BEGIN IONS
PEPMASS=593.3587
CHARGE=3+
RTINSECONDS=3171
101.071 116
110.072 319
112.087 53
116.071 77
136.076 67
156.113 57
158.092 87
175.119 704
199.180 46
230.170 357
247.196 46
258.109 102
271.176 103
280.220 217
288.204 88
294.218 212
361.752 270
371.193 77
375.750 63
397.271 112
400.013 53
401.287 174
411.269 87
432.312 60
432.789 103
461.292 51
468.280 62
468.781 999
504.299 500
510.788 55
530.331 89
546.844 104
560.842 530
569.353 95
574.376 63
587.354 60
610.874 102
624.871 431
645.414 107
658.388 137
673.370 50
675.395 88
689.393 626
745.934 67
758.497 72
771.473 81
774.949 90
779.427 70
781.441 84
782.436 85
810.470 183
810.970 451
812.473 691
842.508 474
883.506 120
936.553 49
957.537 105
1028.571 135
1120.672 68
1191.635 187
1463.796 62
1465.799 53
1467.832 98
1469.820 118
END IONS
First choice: (tmt)-K(tmt)YADALQEIIR (99%)
PTMs: a TMT 6/10/11-plex tag on the N-terminus and a TMT 6/10/11-plex tag on K1 | Elemental formula: C75[13C]8H138N18[15N]2O22 | Calculated monoisotopic mass: 1777.0504 Da | Precursor mass error: +2.2 ppm | Intensity explained: 61% | Cleavages seen: 10 of 10 | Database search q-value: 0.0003 | Order not shown by the fragments: none
Marked peaks: 468.781 b4^2, 175.119 y1, 689.393 b8^2, 560.842 b6^2, 504.299 b5^2, 842.508 y7, 624.871 b7^2, 230.170 tag ion, 294.218 b1^2, 1191.635 y10, 401.287 y3, 658.388 y5, 1028.571 y9, 101.071 imm Q, 957.537 y8, 271.176 y2-NH3, 258.109 int. QE, 530.331 y4, 288.204 y2, 411.269 b3^2, 158.092 y1-NH3, 771.473 y6, 371.193 int. LQE, 1120.672 b6, 136.076 imm Y, 745.934 b9^2, 375.750 b2^2, 587.354 parent-H2O^3, 112.087 imm R-NH3, 936.553 b4

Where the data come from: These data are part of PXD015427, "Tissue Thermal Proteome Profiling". organism=Rattus norvegicus. Enzymatic digestion was performed using trypsin. Instrument and fragmentation method: Q Exactive, HCD.